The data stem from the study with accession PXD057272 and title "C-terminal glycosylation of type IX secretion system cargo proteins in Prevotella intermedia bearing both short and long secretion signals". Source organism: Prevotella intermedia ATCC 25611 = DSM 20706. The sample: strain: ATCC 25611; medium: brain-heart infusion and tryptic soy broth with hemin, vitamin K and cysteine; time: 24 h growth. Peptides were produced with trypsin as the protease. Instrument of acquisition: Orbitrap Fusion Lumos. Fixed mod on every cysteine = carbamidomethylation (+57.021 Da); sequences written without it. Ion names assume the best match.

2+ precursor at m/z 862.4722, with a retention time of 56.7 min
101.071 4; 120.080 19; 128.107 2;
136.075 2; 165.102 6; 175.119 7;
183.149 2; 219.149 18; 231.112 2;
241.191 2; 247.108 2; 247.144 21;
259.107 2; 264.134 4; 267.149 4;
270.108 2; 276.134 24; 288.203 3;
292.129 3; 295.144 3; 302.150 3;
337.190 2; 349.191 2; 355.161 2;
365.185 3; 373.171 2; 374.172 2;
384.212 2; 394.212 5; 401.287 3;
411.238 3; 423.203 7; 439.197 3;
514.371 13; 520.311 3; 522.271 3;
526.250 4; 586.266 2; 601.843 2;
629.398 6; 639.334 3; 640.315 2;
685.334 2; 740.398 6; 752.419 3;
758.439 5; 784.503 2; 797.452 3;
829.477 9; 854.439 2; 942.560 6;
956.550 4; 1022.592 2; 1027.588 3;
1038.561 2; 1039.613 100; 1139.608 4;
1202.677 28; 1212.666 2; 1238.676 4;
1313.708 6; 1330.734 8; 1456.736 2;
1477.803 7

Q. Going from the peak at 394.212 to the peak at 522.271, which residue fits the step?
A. The gap equals 128.059 and corresponds to glutamine (Q), which has a residue mass of 128.059.

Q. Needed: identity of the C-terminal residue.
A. Arginine, symbol R.

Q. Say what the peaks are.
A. 101.071 [immonium Q], 120.080 [immonium F], 136.075 [immonium Y], 175.119 [y1], 219.149 [a2], 247.144 [b2], 264.134 [internal QY-CO], 267.149 [internal FF-CO], 276.134 [internal FQ], 288.203 [y2], 292.129 [internal QY], 295.144 [internal FF], 394.212 [b3], 401.287 [y3], 423.203 [internal FFQ], 439.197 [internal FQY], 514.371 [y4], 520.311 [y9^2], 522.271 [b4], 526.250 [internal PLAED], 586.266 [internal FFQY], 601.843 [y10^2], 629.398 [y5], 639.334 [internal PLAEDI], 685.334 [b5], 758.439 [y6], 829.477 [y7], 942.560 [y8], 1022.592 [y9-NH3], 1039.613 [y9], 1202.677 [y10], 1313.708 [y11-NH3], 1330.734 [y11], 1477.803 [y12]

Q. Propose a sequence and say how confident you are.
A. VFFQYPLAEDILLR
Posterior probability: 99%
Other contenders: none close

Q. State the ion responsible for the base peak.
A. The ion at m/z 1039.613 is y9, corresponding to the last 9 residues (PLAEDILLR), charge 1+.